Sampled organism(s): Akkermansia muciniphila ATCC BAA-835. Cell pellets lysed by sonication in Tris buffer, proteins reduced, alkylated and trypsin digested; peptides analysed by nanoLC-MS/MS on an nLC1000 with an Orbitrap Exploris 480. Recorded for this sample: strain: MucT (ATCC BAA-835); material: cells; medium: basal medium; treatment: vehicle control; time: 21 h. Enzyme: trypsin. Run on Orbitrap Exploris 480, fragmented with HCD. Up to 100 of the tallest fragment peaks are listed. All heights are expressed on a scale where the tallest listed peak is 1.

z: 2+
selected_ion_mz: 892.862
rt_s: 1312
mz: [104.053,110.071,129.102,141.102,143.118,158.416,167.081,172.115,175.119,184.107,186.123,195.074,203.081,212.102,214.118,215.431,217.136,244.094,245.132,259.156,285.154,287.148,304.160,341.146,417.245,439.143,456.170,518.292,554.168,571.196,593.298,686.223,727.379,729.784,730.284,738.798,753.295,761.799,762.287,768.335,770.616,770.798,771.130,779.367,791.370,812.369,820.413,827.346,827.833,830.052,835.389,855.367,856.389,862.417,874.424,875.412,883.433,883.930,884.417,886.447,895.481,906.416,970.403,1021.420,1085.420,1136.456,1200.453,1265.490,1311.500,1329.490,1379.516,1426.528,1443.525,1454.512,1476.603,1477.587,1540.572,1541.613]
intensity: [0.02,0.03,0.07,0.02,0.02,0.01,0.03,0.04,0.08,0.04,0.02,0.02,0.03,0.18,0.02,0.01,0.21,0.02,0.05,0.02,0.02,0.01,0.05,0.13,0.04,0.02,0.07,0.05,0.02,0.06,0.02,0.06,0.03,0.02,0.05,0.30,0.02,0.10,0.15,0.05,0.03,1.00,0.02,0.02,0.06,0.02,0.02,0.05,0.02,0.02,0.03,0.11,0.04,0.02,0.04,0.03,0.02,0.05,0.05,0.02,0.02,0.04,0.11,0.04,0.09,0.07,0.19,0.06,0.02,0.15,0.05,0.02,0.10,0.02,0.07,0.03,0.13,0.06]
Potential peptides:
1) MLPNEDDDSCM[Oxidation]TLER [secure, 99%]
Modifications: oxidation on M11
Taxon: Akkermansia muciniphila
Order not fixed by the main ion series: C10-M11
Peak assignments:
104.05: imm(M)
175.12: y1+
184.11: internal PN-CO
212.10: internal PN
217.14: a2+
244.09: internal NE
245.13: b2+
304.16: y2+
341.15: internal PNE
417.25: y3+
456.17: internal PNED
518.29: y4+
571.20: internal PNEDD
686.22: internal PNEDDD
738.80: y13-CH4SO++
761.80: y13-H2O++
762.29: y13-NH3++
768.34: y6+
770.80: y13++
791.37: y7-CH4SO+
827.35: y14++
855.37: y7+
970.40: y8+
1021.42: y9-CH4SO+
1085.42: y9+
1136.46: y10-CH4SO+
1200.45: y10+
1265.49: y11-CH4SO+
1329.49: y11+
1443.53: y12+
1540.57: y13+